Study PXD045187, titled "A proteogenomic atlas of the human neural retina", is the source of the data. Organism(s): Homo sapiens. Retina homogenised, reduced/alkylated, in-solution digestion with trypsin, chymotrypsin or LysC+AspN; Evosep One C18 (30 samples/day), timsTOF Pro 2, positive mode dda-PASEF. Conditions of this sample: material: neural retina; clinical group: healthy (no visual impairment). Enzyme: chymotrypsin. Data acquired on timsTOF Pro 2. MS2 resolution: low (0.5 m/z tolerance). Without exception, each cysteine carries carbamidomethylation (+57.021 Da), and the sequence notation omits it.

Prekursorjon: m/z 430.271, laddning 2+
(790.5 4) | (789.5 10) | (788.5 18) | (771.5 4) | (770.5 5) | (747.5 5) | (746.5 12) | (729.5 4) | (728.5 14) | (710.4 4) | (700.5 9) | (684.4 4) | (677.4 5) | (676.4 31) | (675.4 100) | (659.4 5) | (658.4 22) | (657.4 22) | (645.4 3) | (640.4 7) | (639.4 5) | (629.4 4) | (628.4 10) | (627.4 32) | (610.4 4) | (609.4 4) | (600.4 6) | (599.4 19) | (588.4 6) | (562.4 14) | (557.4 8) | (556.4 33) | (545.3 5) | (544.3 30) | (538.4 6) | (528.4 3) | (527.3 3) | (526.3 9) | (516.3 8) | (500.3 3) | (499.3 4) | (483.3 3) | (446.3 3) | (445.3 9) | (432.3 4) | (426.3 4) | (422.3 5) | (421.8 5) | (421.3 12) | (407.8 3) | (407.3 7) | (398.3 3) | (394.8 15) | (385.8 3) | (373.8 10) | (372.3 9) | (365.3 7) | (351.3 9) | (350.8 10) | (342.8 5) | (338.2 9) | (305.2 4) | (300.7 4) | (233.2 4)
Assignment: ALSRKATL
Probability: 99%
Chemical formula: C37H70N12O11
Intensity explained: 59%
Bonds covered: 7 of 7
Protein's organism: Homo sapiens
Peaks accounted for:
233.2 → y(2)
338.2 → y(6)++
394.8 → y(7)++
421.3 → precursor-H2O++
432.3 → y(4)
528.4 → a(5)
538.4 → b(5)-H2O
556.4 → b(5)
557.4 → b(5) iso1
588.4 → y(5)
599.4 → a(6)
609.4 → b(6)-H2O
610.4 → b(6)-NH3
627.4 → b(6)
628.4 → b(6) iso1
657.4 → y(6)-H2O
675.4 → y(6)
676.4 → y(6) iso1
700.5 → a(7)
710.4 → b(7)-H2O
728.5 → b(7)
729.5 → b(7) iso1
770.5 → y(7)-H2O
788.5 → y(7)
789.5 → y(7) iso1